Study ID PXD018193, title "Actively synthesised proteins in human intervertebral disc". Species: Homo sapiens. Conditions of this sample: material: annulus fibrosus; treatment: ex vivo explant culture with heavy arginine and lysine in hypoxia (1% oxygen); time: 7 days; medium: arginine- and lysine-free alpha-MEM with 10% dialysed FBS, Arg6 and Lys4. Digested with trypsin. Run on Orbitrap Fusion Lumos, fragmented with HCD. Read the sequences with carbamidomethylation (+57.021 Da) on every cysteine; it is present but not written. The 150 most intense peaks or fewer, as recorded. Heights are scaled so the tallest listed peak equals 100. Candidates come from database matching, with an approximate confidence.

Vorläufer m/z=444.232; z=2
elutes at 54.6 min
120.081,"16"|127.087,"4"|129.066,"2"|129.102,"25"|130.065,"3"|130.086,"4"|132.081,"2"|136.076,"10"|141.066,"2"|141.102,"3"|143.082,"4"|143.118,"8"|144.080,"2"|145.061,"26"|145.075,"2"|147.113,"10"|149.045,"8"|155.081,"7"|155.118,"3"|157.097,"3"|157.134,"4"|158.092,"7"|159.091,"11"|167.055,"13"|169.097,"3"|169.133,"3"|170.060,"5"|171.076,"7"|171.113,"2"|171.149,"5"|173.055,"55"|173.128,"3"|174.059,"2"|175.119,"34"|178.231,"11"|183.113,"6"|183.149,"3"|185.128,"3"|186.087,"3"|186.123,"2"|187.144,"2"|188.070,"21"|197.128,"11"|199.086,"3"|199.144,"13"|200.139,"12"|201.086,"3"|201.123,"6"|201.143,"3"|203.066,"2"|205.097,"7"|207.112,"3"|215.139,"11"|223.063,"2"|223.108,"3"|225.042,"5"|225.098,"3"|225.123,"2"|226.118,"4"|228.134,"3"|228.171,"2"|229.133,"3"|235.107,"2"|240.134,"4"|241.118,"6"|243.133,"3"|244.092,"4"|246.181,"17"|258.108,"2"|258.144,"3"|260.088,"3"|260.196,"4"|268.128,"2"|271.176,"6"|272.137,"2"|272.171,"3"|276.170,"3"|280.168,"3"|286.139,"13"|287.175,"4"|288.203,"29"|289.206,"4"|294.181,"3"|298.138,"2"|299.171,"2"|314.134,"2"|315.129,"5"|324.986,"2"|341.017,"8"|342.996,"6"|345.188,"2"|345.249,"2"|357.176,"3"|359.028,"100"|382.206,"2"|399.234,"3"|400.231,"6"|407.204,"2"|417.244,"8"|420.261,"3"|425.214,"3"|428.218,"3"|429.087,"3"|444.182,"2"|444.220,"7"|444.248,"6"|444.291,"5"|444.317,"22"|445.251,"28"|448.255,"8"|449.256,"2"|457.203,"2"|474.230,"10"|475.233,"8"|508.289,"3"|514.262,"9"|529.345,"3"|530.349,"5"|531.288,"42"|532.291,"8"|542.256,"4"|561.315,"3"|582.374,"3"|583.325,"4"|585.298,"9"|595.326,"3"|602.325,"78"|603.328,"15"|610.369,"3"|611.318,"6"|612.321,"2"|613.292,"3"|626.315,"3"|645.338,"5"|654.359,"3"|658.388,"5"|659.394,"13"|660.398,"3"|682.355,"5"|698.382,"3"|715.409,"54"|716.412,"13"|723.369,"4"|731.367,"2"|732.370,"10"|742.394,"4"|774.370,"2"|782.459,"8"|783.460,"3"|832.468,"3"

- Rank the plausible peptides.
  (+43.01)-ELANELR
Estimated probability: 90%
Not ruled out: nothing close

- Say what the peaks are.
  y1+	175.119
y2+	288.203
y3+	417.244
y4+	531.288
y5+	602.325
y6+	715.409
b1+	173.055
b2+	286.139
b3+	357.176
y1-NH3+	158.092
y2-NH3+	271.176
y3-H2O+	399.234
y4-NH3+	514.262
y5-NH3+	585.298
y6-NH3+	698.382
b2-H2O+	268.128
a1+	145.061
a2+	258.144
internal LAN	299.171
internal ANE	315.129
b1+ iso1	174.059
y2+ iso1	289.206
y4+ iso1	532.291
y5+ iso1	603.328
y6+ iso1	716.412

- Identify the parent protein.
  Thrombospondin-1 (THBS1, P07996), residues 307 to 313; it is shared, with other genes numbering 2.